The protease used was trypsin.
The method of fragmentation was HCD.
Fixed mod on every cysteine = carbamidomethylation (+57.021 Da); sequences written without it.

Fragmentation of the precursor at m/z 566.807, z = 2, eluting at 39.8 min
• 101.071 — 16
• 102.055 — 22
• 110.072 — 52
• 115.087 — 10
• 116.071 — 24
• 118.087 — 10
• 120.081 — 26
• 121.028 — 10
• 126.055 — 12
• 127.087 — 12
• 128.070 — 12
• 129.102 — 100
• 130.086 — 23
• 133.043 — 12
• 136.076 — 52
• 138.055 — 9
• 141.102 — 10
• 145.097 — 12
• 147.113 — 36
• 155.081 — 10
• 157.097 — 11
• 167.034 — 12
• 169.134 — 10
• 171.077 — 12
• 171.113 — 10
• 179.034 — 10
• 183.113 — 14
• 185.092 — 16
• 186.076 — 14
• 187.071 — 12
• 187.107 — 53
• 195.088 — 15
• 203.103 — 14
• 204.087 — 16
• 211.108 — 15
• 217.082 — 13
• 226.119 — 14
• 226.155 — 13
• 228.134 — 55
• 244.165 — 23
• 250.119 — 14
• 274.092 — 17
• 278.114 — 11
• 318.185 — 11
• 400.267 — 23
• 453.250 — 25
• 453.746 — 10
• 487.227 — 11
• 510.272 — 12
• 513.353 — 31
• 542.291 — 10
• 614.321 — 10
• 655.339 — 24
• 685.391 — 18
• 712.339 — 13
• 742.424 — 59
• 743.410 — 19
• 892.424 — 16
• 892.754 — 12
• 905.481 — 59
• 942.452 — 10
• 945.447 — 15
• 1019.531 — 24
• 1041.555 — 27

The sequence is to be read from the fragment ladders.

With m/z 566.807 and charge 2+, the precursor has a neutral mass of 1131.599 Da.

For the y series, read from the C-terminus and start from water plus a proton (19.018):
y1 147.113: +128.095 = K
y3 400.267: +253.154 = a mass that would fit P + R
y4 513.353: +113.086 = L/I
y6 685.391: +172.038 = a mass that would fit D + G
y7 742.424: +57.033 = G
y8 905.481: +163.057 = Y
y9 1019.531: +114.050 = N
End of the y ladder to MH+: 113.08 = L/I

These singly charged ions give only part of the sequence: LNYG(172.038 Da)L(253.154 Da)K. Each L may be isoleucine.

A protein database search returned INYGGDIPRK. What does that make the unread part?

172.038 = GD (calculated 172.048)
253.154 = PR (calculated 253.154)
Its calculated mass is 1131.604 Da, and the precursor gives 1131.599.

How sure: high
Explained peaks: 129.102 (y1-H2O); 742.424 (y7); 905.481 (y8); 228.134 (b2); 136.076 (imm. Y); 147.113 (y1); 513.353 (y4); 453.250 (y8(2+)); 1019.531 (y9); 400.267 (y3); 130.086 (y1-NH3); 685.391 (y6); 211.108 (b2-NH3); 510.272 (y9(2+)); 278.114 (int. YGG); 487.227 (b5-H2O)